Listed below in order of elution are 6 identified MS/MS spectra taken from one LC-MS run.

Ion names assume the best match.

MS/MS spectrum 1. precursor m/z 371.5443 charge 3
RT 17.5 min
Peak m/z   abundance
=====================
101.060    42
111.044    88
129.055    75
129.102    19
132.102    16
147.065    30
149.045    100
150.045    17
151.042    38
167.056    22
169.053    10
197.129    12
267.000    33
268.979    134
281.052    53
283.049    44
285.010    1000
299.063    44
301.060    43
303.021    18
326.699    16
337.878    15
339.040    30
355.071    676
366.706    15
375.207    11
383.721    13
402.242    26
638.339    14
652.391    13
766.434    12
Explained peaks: 326.699 b7^2 | 132.102 y1 | 383.721 b8^2 | 652.391 b7 | 766.434 b8 | 375.207 b8-NH3^2
Call: KPRAGAANSQL, 90%
Mods: none; Elemental formula: C46H81N17O15; Organism: Homo sapiens

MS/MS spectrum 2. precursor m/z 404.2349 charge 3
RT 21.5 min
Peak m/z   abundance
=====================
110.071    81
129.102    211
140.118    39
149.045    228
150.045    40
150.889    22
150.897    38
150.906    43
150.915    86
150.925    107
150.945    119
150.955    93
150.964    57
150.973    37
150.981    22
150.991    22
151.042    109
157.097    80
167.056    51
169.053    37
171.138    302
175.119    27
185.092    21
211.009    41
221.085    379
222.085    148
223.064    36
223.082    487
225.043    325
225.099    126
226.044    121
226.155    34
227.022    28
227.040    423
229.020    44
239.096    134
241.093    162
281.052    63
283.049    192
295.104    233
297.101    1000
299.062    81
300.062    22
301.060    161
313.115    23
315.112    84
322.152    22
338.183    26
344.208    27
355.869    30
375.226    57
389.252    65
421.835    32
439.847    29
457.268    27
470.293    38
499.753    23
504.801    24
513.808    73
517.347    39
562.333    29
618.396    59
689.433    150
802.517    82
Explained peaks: 689.433 y6 | 802.517 y7 | 110.071 immonium H | 157.097 a2 | 513.808 y9^2 | 389.252 y3 | 618.396 y5 | 375.226 y10^3 | 517.347 y4 | 470.293 y8^2 | 562.333 y10^2 | 504.801 y9-H2O^2 | 185.092 b2
Call: SPSHIATKTRL, 90%
Mods: none; Elemental formula: C52H91N17O16; Organism: Homo sapiens

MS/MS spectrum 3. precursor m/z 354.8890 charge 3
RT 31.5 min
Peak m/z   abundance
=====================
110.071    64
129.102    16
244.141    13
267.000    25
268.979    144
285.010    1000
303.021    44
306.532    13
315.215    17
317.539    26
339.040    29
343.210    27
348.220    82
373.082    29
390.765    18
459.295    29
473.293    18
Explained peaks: 348.220 b6^2 | 110.071 immonium H | 343.210 b3 | 473.293 b8^2 | 315.215 a3 | 244.141 b2
Call: RSVPVRLHV, 90%
Mods: none; Elemental formula: C47H83N17O11; Organism: Homo sapiens

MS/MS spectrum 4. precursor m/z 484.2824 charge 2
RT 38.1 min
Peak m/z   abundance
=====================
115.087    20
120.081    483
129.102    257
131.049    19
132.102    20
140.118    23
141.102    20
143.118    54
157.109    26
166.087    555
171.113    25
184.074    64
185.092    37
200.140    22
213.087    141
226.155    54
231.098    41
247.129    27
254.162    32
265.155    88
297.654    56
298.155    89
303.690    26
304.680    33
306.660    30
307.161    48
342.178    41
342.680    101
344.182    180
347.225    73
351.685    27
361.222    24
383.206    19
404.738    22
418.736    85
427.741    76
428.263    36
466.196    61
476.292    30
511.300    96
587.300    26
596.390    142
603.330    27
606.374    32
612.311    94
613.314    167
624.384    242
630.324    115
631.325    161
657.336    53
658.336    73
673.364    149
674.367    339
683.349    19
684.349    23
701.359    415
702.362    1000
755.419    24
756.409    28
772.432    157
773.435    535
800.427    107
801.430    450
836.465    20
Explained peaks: 624.384 b5 | 344.182 y3 | 596.390 a5 | 511.300 b4 | 418.736 b7^2 | 606.374 b5-H2O | 254.162 b2 | 247.129 y2 | 303.690 b5-H2O^2 | 361.222 b6^2 | 132.102 y1 | 836.465 b7 | 383.206 b3
Call: RPEKIPDL, 90%
Mods: none; Elemental formula: C43H74N12O13; Organism: Homo sapiens

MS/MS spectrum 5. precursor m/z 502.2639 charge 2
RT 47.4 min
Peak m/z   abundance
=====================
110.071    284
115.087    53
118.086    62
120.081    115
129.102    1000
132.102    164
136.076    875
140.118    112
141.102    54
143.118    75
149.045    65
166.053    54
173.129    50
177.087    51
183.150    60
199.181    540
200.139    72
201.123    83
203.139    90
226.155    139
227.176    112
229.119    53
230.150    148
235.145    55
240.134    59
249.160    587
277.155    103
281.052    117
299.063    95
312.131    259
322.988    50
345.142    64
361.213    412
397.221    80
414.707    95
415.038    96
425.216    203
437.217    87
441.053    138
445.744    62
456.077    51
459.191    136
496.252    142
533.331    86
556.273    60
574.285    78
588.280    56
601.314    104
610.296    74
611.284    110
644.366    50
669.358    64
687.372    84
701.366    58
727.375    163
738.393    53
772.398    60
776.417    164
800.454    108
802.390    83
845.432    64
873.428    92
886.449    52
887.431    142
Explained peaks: 136.076 immonium Y | 249.160 a2 | 110.071 immonium H | 312.131 internal SSH | 425.216 internal LSSH | 727.375 y7 | 277.155 b2 | 118.086 y1 | 772.398 b7 | 701.366 b6 | 588.280 b5 | 886.449 b8
Call: YLSSHIANV, 98%
Mods: none; Elemental formula: C45H70N12O14

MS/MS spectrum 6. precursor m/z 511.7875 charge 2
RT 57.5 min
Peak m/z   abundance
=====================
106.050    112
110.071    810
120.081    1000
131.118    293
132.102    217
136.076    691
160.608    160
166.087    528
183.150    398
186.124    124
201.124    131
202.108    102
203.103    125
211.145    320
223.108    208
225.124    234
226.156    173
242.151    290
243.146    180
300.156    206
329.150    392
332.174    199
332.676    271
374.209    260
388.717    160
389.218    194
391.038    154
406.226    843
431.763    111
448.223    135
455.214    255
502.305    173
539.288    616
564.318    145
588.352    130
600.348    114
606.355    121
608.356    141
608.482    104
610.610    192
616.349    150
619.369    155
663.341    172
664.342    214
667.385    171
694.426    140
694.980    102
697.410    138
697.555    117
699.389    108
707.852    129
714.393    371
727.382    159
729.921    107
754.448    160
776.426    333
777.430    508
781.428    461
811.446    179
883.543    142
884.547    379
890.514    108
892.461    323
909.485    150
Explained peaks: 120.081 immonium F | 136.076 immonium Y | 539.288 y4 | 166.087 y1 | 781.428 y6 | 329.150 y2 | 892.461 y7-NH3 | 242.151 b2 | 374.209 internal PLY | 225.124 b2-NH3 | 502.305 internal KPLY | 667.385 y5 | 909.485 y7 | 564.318 b5-NH3 | 694.426 b6
Call: IQNKPLYF, 99%
Mods: none; Elemental formula: C50H75N11O12

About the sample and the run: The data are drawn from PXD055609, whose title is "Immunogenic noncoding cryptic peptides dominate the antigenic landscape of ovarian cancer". The sample comes from Homo sapiens. Sample details: clinical group: metastatic ovarian cancer; extract: HLA class I immunopeptidome. No protease was added before measurement. Peptides were fragmented with HCD and the spectra were recorded on Orbitrap Eclipse.